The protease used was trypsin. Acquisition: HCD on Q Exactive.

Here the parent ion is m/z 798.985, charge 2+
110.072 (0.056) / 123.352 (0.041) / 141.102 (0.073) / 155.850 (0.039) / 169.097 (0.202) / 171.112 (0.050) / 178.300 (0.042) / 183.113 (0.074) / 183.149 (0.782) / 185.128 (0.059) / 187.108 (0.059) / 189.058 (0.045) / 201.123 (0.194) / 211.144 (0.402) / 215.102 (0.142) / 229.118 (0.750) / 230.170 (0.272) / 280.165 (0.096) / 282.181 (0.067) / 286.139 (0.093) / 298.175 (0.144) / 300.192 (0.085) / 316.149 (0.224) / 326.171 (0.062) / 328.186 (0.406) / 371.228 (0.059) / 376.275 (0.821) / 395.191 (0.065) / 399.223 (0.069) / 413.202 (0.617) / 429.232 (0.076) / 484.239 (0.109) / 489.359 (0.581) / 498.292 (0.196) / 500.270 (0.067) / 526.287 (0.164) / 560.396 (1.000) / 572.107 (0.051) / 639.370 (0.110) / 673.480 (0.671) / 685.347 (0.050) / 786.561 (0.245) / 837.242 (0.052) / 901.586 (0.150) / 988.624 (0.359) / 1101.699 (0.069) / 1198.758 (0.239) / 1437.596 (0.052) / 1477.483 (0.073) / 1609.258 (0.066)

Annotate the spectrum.
* 560.40 = y3
* 376.28 = y1
* 183.15 = internal PI-CO
* 229.12 = b2
* 673.48 = y4
* 413.20 = internal PISD
* 489.36 = y2
* 328.19 = b3
* 211.14 = internal PI
* 988.62 = y7
* 230.17 = cleaved tag
* 786.56 = y5
* 1198.76 = y9
* 316.15 = internal ISD
* 169.10 = internal AP
* 201.12 = a2
* 526.29 = internal PISDI
* 901.59 = y6
* 298.18 = internal PIS
* 215.10 = internal DV
* 639.37 = internal PISDII
* 280.17 = internal PIS-H2O
* 286.14 = internal DVA
* 300.19 = a3
* 429.23 = internal ISDI
* 141.10 = internal AP-CO
* 1101.70 = y8
* 399.22 = b4
* 282.18 = internal API
* 185.13 = internal IA
* 187.11 = internal DV-CO
* 371.23 = a4
* 171.11 = internal VA

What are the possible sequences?
* LDVAPISDIIAIK[TMT6plex] (prob. 0.90)

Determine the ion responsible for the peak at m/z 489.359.
What appears at m/z 489.359 is y2, namely the last 2 residues (IK), charge 1+.

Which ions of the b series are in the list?
b2, b3 and b4.

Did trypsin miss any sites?
No site was missed.

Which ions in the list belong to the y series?
y1, y2, y3, y4, y5, y6, y7, y8 and y9.